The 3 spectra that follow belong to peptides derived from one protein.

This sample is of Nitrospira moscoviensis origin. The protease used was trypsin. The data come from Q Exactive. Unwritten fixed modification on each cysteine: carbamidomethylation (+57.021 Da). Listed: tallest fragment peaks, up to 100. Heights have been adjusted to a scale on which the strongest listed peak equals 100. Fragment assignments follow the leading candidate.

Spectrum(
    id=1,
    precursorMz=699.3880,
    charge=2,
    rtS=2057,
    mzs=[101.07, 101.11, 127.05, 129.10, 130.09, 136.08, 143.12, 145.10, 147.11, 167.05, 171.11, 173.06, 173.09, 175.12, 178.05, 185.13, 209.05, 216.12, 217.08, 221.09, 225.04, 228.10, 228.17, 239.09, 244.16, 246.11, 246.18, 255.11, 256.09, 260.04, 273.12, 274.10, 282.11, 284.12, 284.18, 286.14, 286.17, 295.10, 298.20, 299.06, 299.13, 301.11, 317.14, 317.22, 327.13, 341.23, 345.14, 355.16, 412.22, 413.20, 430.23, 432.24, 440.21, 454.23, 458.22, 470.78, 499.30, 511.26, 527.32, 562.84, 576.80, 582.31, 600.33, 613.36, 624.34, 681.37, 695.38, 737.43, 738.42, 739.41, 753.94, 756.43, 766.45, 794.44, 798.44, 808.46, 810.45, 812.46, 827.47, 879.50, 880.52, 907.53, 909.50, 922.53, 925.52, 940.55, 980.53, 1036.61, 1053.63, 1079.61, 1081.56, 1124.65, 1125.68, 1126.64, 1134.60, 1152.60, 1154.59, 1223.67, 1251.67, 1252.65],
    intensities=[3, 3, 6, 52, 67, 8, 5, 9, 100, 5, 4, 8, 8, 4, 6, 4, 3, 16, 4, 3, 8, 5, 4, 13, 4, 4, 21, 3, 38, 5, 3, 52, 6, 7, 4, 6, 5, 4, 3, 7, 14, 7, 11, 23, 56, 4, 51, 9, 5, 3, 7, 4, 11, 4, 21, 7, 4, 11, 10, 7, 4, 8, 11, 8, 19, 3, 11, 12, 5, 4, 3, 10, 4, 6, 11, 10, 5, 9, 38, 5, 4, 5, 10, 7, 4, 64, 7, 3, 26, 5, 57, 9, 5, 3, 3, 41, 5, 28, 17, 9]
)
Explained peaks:
mz,ion
101.11,Imm-K
129.10,y1-H2O
130.09,y1-NH3
143.12,int. AV-CO
145.10,int. TA-CO
147.11,y1
171.11,int. AV
173.06,b2
173.09,int. TA
185.13,int. AI
217.08,int. DT
228.17,y2-H2O
246.11,a3
246.18,y2
256.09,b3-H2O
274.10,b3
284.12,int. PAD
286.14,int. DAV
286.17,int. TAI
317.14,a4
317.22,y3
327.13,b4-H2O
341.23,int. LAR
345.14,b4
355.16,int. PADA
430.23,a5
432.24,y4
440.21,b5-H2O
454.23,int. PADAV
458.22,b5
470.78,y9++
527.32,y10++
562.84,y11++
576.80,b12++
600.33,y6
613.36,y12++
738.42,y7-H2O
739.41,y7-NH3
756.43,y7
798.44,b8
810.45,y8-NH3
827.47,y8
940.55,y9
1036.61,y10-NH3
1053.63,y10
1081.56,b11
1152.60,b12
1223.67,a13
1251.67,b13
Ranking:
1. GDTAILARPADAVK, 0.99

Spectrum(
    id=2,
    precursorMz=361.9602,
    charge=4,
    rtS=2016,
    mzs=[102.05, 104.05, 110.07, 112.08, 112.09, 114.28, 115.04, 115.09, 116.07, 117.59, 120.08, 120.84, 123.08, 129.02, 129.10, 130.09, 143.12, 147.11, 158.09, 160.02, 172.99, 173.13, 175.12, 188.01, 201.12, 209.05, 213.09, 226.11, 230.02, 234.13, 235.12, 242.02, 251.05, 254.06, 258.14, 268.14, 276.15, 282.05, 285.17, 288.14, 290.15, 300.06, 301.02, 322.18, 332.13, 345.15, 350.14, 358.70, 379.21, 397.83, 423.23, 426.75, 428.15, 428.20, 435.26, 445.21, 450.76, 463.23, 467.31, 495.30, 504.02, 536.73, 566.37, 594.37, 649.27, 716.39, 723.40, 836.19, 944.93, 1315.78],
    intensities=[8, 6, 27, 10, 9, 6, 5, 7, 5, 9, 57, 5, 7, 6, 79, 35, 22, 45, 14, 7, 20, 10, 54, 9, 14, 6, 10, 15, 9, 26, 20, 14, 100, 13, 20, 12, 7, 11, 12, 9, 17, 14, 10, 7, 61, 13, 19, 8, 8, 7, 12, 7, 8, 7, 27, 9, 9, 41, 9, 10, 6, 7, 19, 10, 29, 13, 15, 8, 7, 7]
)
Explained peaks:
mz,ion
102.05,Imm-E
110.07,Imm-H
112.09,Imm-R-NH3
129.10,y1-H2O
130.09,y1-NH3
147.11,y1
235.12,b2
258.14,y2-H2O
276.15,y2
332.13,b3-H2O
350.14,b3
426.75,y7-NH3++
435.26,y7++
445.21,b4-H2O
463.23,b4
495.30,int. IQRP
Ranking:
1. HPDLIQRPIVEK, 0.99

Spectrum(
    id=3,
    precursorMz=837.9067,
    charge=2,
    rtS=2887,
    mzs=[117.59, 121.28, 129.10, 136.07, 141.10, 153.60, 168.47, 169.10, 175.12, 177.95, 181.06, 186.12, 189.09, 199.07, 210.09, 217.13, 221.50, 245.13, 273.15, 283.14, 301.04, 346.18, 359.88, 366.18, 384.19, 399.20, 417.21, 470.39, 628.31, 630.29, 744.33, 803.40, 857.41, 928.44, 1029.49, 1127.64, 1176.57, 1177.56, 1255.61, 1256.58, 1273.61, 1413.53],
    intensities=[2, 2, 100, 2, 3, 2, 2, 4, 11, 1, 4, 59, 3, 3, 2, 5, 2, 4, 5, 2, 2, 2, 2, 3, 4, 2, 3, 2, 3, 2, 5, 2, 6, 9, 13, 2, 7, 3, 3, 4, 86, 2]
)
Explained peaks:
mz,ion
136.07,Imm-Y
175.12,y1
186.12,int. GK
189.09,a2
199.07,b2-H2O
217.13,int. PF-CO
245.13,int. PF
273.15,int. SGK
346.18,int. PFT
384.19,b4-H2O
417.21,int. PFTA
628.31,b6-H2O
630.29,y4
744.33,y5
857.41,y6
928.44,y7
1029.49,y8
1176.57,y9
1255.61,y10-H2O
1256.58,y10-NH3
1273.61,y10
Ranking:
1. ESGKPFTAINYYER, 0.99

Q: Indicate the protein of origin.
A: Arsenate reductase (arsC, A0A0K2GC24).

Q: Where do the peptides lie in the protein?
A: ESGKPFTAINYYER (24-37), HPDLIQRPIVEK (88-99), GDTAILARPADAVK (100-113).

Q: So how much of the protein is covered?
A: 40 of its 116 residues (34%).